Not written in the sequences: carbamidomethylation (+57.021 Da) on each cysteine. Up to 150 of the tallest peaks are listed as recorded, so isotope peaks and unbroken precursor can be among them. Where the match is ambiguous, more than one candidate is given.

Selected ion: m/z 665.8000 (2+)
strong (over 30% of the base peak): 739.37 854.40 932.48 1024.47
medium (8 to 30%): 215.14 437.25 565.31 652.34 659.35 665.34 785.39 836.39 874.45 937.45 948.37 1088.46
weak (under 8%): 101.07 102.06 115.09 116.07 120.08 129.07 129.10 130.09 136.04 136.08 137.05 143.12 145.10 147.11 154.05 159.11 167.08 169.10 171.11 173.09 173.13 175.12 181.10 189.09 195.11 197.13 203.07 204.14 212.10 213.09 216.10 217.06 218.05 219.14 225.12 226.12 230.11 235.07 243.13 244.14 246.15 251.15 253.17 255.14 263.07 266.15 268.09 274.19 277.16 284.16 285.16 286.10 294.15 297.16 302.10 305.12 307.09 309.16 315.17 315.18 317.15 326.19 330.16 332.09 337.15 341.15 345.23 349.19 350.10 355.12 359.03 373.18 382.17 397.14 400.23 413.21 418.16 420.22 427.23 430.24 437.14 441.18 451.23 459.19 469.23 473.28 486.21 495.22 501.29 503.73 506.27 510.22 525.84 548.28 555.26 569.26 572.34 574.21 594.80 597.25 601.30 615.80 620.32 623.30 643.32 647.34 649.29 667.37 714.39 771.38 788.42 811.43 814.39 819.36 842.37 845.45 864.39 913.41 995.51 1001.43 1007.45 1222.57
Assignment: ELSM[Oxidation]DSSQYVR
Confidence: near certain, 99%
Formula: C54H87N15O22S
Calculated mass: 1329.5871 Da
Mass error: -1.2 ppm
Protein match: Phosphatase PP2A regulatory subunit A/Splicing factor 3B subunit 1-like HEAT repeat domain-containing protein (CHLRE_11g477300v5, A0A2K3D8G0)
Protein positions: 325-335
Residues whose order the peaks leave open: E1-L2
Identified fragments: 175.12 -> y1, 274.19 -> y2, 437.25 -> y3, 565.31 -> y4, 652.34 -> y5, 739.37 -> y6, 854.40 -> y7, 1001.43 -> y8, 1088.46 -> y9, 243.13 -> b2, 330.16 -> b3, 420.22 -> y3-NH3, 548.28 -> y4-NH3, 836.39 -> y7-H2O, 1024.47 -> y9-CH4SO, 225.12 -> b2-H2O, 459.19 -> b4-H2O, 102.06 -> a1, 215.14 -> a2, 203.07 -> int DS, 216.10 -> int SQ, 217.06 -> int SM[Oxidation]-H2O, 235.07 -> int SM[Oxidation], 263.07 -> int M[Oxidation]D, 332.09 -> int SM[Oxidation]D-H2O, 350.10 -> int SM[Oxidation]D, 418.16 -> int DSSQ, 437.14 -> int SM[Oxidation]DS, 101.07 -> imm. Q, 136.08 -> imm. Y

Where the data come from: Organism: Chlamydomonas reinhardtii. Sample conditions: material: cells, membrane-enriched pellet; treatment: UV-B; time: 16 h; medium: High Salt Medium. The sample was digested using trypsin. The experiment used Q Exactive HF as its mass spectrometer.